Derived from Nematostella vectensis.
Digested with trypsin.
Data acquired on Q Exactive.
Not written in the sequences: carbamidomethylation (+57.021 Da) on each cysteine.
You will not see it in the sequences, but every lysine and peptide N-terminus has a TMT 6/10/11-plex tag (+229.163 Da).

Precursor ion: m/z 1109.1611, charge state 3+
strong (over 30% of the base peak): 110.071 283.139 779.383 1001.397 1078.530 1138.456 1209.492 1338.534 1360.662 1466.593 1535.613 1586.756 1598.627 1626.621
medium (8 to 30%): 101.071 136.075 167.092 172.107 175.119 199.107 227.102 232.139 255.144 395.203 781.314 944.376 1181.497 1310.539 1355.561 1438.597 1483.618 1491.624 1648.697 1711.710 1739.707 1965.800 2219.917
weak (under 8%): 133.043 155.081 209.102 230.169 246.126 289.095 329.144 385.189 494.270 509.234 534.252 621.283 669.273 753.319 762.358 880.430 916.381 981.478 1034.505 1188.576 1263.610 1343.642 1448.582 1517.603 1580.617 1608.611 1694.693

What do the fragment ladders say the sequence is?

Charge 3+ and m/z 1109.1611 put the neutral mass of the precursor at 3324.461 Da.

Beginning at water plus a proton (19.018), read the y ions from the C-terminus:
y1 175.119: +156.101 = R
y2 232.139: +57.020 = G
y3 395.203: +163.064 = Y
y4 494.270: +99.067 = V
y 779.383: +285.113 = a gap (residues unknown)
y 880.430: +101.047 = T
y 981.478: +101.048 = T
y 1078.530: +97.052 = P
y 1263.610: +185.080 = possibly A + N, or G + Q (order not shown)
y 1360.662: +97.052 = P
y 1586.756: +226.094 = possibly E + P (order not shown)
Step from the last y ion to MH+: 1738.71 = a gap (residues unknown)

b ladder (N-terminus first), start = proton (1.007):
b 534.252: +533.245 = a gap (residues unknown)
b 621.283: +87.031 = S
b 781.314: +160.031 = C(+57.02)
b 944.376: +163.062 = Y
b 1001.397: +57.021 = G
b 1138.456: +137.059 = H
b 1209.492: +71.036 = A
b 1338.534: +129.042 = E
b 1466.593: +128.059 = Q
b 1626.621: +160.028 = C(+57.02)
b 1739.707: +113.086 = L/I
b 1965.800: +226.093 = possibly E + P (order not shown)

Result: [gap 533.245]SCYGHAEQCL[gap 226.093]P[gap 185.080]PTT[gap 285.113]VYGR, incomplete where a mass is shown. I and L are not distinguished.

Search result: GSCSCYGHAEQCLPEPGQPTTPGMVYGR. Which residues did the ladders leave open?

533.245: [+229.1629]-GSC[+57.0215], 533.247 by calculation
226.093: PE, 226.095 by calculation
185.080: GQ, 185.080 by calculation
285.113: PGM, 285.115 by calculation
Peptide mass: 3324.462 Da (calculated).

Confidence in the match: secure
Marked peaks:
mz,ion
175.119,y1
232.139,y2
395.203,y3
494.270,y4
779.383,y7
880.430,y8
981.478,y9
1078.530,y10
1263.610,y12
1360.662,y13
1586.756,y15
534.252,b3
621.283,b4
781.314,b5
944.376,b6
1001.397,b7
1138.456,b8
1209.492,b9
1338.534,b10
1466.593,b11
1626.621,b12
1739.707,b13
1965.800,b15
762.358,y7-NH3
1188.576,y11-H2O
1343.642,y13-NH3
1448.582,b11-H2O
1608.611,b12-H2O
753.319,a5
916.381,a6
1181.497,a9
1310.539,a10
1438.597,a11
1598.627,a12
1711.710,a13
155.081,internal PG
199.107,internal PT
209.102,internal HA
227.102,internal PE
283.139,internal PGQ
289.095,internal QC
329.144,internal AEQ
385.189,internal PGMV
509.234,internal PEPGQ
101.071,immonium Q
110.071,immonium H
133.043,immonium C(cam)
136.075,immonium Y
230.169,cleaved tag